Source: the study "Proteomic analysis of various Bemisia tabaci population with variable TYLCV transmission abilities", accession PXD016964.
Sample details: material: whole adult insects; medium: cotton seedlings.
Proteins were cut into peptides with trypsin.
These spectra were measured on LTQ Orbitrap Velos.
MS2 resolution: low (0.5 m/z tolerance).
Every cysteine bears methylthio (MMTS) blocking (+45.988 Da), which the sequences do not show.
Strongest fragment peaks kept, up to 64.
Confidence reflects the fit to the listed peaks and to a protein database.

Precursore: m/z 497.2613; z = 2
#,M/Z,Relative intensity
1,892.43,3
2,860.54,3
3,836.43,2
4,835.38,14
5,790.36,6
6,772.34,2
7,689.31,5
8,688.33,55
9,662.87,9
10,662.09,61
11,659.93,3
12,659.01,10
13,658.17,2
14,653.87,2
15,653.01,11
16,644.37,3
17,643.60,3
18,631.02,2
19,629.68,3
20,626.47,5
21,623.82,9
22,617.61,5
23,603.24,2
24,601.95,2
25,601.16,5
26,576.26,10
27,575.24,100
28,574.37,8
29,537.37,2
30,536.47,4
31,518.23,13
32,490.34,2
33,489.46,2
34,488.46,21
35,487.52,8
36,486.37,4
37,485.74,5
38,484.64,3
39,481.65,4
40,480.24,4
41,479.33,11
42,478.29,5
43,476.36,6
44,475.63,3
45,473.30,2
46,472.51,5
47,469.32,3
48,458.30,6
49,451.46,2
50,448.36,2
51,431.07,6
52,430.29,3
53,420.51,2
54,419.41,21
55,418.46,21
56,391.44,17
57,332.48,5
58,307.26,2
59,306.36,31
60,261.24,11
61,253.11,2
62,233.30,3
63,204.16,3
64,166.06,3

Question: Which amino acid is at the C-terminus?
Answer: Lysine, symbol K.

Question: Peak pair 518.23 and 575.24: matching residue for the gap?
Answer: Between the peaks lies a gap of 57.01, matching glycine (G), for which the residue mass is 57.02.

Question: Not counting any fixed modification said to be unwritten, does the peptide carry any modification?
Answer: The answer is no.

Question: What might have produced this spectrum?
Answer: {"TGFIGWQGK": "secure, 99%"}

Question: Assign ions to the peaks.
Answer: y2 at 204.16 | y4 at 518.23 | y5 at 575.24 | y6 at 688.33 | y7 at 835.38 | y7++ at 418.46 | y8 at 892.43 | b7 at 790.36 | b6-H2O at 644.37 | b7-H2O at 772.34 | p-H2O++ at 488.46 | y5 iso1 at 576.26 | y6 iso1 at 689.31 | y7 iso1 at 836.43

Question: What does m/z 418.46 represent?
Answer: m/z 418.46 corresponds to y7++, i.e. the last 7 residues (FIGWQGK), charge 2+.